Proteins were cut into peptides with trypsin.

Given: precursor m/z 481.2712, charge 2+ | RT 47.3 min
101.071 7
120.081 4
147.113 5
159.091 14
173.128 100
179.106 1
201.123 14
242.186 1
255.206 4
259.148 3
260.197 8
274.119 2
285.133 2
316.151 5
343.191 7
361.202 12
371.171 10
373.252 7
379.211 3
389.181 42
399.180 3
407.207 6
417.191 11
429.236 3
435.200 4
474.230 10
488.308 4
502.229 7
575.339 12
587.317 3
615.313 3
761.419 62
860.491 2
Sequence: TVWSDILK
Probability: 99%
Not ruled out: none found
Precursor neutral mass: 960.528 Da | Residues the ladder does not order: D5-I6
Fragment annotation:
101.071 7 (unassigned)
120.081 4 (unassigned)
147.113 5 (y1)
159.091 14 (immonium W)
173.128 100 (a2)
179.106 1 (unassigned)
201.123 14 (b2)
242.186 1 (y2-18)
255.206 4 (unassigned)
259.148 3 (unassigned)
260.197 8 (y2)
274.119 2 (int WS)
285.133 2 (unassigned)
316.151 5 (int SDI)
343.191 7 (unassigned)
361.202 12 (unassigned)
371.171 10 (unassigned)
373.252 7 (unassigned)
379.211 3 (unassigned)
389.181 42 (unassigned)
399.180 3 (unassigned)
407.207 6 (unassigned)
417.191 11 (unassigned)
429.236 3 (int SDIL)
435.200 4 (unassigned)
474.230 10 (b4)
488.308 4 (y4)
502.229 7 (int WSDI)
575.339 12 (y5)
587.317 3 (unassigned)
615.313 3 (unassigned)
761.419 62 (y6)
860.491 2 (y7)